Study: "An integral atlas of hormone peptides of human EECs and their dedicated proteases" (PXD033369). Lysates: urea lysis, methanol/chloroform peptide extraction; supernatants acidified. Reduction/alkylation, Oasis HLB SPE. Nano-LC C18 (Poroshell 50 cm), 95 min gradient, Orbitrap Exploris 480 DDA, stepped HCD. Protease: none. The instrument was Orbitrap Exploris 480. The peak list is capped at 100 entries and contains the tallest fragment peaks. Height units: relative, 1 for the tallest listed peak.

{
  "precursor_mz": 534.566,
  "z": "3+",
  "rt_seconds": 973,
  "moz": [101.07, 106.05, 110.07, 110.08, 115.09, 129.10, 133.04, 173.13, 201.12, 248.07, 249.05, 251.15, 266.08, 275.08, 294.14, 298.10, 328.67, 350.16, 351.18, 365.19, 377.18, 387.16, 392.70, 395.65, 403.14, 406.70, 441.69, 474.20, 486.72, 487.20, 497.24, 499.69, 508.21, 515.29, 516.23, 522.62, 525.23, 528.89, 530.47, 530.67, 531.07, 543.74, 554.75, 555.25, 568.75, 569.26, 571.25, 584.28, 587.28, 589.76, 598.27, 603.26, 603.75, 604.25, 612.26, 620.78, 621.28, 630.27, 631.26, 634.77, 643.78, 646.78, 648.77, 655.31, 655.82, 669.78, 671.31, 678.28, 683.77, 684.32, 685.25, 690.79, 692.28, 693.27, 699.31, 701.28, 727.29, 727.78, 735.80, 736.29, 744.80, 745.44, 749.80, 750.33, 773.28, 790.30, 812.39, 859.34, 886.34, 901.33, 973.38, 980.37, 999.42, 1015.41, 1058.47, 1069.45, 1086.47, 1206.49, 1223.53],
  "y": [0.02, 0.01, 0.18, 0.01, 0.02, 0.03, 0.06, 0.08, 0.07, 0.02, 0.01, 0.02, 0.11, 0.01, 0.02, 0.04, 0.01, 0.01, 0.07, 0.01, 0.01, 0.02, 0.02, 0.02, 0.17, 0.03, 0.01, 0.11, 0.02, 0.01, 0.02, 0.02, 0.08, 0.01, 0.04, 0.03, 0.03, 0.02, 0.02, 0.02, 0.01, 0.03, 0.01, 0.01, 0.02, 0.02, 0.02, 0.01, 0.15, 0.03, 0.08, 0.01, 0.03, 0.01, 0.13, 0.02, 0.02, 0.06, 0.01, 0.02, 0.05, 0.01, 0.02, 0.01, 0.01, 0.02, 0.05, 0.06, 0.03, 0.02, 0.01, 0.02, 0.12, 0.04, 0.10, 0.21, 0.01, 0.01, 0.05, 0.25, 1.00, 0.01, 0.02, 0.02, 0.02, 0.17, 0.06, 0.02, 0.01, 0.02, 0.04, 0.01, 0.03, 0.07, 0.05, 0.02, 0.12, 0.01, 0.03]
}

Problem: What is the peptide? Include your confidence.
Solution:
  ISDRDPQC[Carbamidomethyl]NLHC[Carbamidomethyl]S: secure

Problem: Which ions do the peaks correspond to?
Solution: 101.07 (imm(Q)), 106.05 (y1), 110.07 (imm(H)), 133.04 (imm(C(cam))), 173.13 (a2), 201.12 (b2), 248.07 (y2-H2O), 251.15 (int(LH)), 266.08 (y2), 275.08 (int(C[Carbamidomethyl]N)), 294.14 (b5^2), 298.10 (int(HC[Carbamidomethyl])), 365.19 (int(NLH)), 387.16 (int(DRD)), 395.65 (y6^2), 403.14 (y3), 406.70 (b7^2), 474.20 (int(SDRD)), 486.72 (b8^2), 499.69 (y8-NH3^2), 508.21 (y8^2), 516.23 (y4), 525.23 (int(C[Carbamidomethyl]NLH)), 528.89 (prec-NH3^3), 543.74 (b9^2), 587.28 (b5), 612.26 (y5-H2O), 630.27 (y5), 634.77 (y10-H2O^2), 643.78 (y10^2), 692.28 (y11-H2O^2), 701.28 (y11^2), 735.80 (y12-H2O^2), 736.29 (y12-NH3^2), 744.80 (y12^2), 773.28 (y6-NH3), 790.30 (y6), 812.39 (b7), 901.33 (y7-NH3), 1015.41 (y8), 1058.47 (a9), 1069.45 (b9-NH3), 1086.47 (b9)

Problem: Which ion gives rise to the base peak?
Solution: The peak at m/z 744.80 is assigned to y12^2, which represents the last 12 residues (SDRDPQCNLHCS), charge 2+.

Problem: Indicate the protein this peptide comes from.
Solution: SPARC-related modular calcium-binding protein 1 (SMOC1, Q9H4F8), residues 36 to 48.

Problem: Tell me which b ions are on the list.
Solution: b2, b5, b7, b8 and b9.